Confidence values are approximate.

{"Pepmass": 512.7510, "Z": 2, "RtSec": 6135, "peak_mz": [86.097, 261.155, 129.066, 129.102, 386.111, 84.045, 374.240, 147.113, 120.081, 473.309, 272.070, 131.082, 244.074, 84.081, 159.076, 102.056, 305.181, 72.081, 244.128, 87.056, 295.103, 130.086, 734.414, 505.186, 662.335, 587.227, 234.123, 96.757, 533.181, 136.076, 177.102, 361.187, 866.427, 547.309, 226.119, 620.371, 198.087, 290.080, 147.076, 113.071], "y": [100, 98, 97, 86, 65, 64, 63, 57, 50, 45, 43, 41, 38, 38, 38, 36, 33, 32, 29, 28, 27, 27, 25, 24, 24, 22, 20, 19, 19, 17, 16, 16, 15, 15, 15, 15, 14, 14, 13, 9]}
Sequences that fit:
1) ASGFDIETGK | very likely, 95%
Modifications: none
Elemental formula: C44H69N11O17
Precursor mass error: +0.2 ppm
Intensity explained: 44%
Source protein: T-complex protein 1 subunit theta (TRIADDRAFT_25783, B3RYD2)
Residues: 477-486
Neutral mass: 1023.487 Da
Residues the ladder does not order: A1-S2, G3-F4, I6-E7, T8-G9
Labelled peaks: 84.045 = E-H2O immonium; 84.081 = K-NH3 immonium; 86.097 = L/I immonium; 102.056 = E immonium; 120.081 = F immonium; 129.102 = y1-H2O; 130.086 = y1-NH3; 131.082 = a2; 147.113 = y1; 159.076 = b2; 198.087 = b3-H2O; 305.181 = y3; 547.309 = y5; 662.335 = y6; 866.427 = y8

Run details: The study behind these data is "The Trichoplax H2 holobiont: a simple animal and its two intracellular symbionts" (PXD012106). In terms of species, the sample is from Trichoplax sp. H2. Enzyme: trypsin. The spectra come from Q Exactive, and fragmentation was by HCD.